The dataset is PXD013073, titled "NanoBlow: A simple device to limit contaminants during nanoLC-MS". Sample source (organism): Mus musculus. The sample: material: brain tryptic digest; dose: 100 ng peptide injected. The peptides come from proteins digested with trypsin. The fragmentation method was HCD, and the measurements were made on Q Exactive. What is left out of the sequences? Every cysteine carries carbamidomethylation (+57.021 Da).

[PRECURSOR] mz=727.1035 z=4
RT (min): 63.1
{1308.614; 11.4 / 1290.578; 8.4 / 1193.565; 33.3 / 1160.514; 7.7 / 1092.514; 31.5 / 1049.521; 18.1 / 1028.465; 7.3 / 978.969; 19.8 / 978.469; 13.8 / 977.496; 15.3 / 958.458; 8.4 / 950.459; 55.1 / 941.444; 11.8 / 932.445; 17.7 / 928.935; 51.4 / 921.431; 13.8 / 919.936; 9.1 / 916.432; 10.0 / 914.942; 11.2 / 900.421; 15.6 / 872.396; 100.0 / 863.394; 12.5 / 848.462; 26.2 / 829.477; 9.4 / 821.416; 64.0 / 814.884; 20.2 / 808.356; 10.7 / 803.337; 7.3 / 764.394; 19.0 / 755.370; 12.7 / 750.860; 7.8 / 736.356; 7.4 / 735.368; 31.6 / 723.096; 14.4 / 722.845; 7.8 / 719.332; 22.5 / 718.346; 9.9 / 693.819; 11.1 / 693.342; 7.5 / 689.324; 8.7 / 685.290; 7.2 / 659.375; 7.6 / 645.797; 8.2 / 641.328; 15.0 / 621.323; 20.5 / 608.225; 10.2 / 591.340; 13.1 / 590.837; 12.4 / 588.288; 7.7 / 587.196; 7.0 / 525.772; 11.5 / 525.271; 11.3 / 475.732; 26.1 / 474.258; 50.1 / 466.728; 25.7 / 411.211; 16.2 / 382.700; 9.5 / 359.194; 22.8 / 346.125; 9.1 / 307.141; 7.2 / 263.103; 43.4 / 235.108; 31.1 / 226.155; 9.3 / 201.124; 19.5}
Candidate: KPSAGEAGGWSDKDLEDIVEGGGYKPDK (strong)
Elemental formula: C126H193N33O46
Precursor error: +2.5 ppm
Intensity explained: 51%
Protein match: CD99 antigen-like protein 2 (Cd99l2, Q8BIF0)
Location: 112-139
Neutral mass: 2904.385 Da
Order not fixed by the main ion series: K1-P2, S3-A7, S11-D14, L15-E16, G22-K25, P26-K28
What each peak is: 226.155 = b(2) | 359.194 = y(3) | 382.700 = y(7)²⁺ | 411.211 = y(8)²⁺ | 466.728 = y(9)-H2O²⁺ | 475.732 = y(9)²⁺ | 525.271 = y(10)²⁺ | 525.772 = y(10)²⁺+i | 641.328 = b(7) | 693.819 = b(14)²⁺ | 722.845 = parent-NH3⁴⁺ | 723.096 = parent-NH3⁴⁺+i | 755.370 = b(9) | 764.394 = y(7) | 814.884 = b(16)²⁺ | 821.416 = y(8) | 863.394 = b(17)-H2O²⁺ | 872.396 = b(17)²⁺ | 919.936 = b(18)-H2O²⁺ | 928.935 = b(18)²⁺ | 932.445 = y(9)-H2O | 941.444 = b(10) | 950.459 = y(9) | 978.469 = b(19)²⁺ | 978.969 = b(19)²⁺+i | 1049.521 = y(10)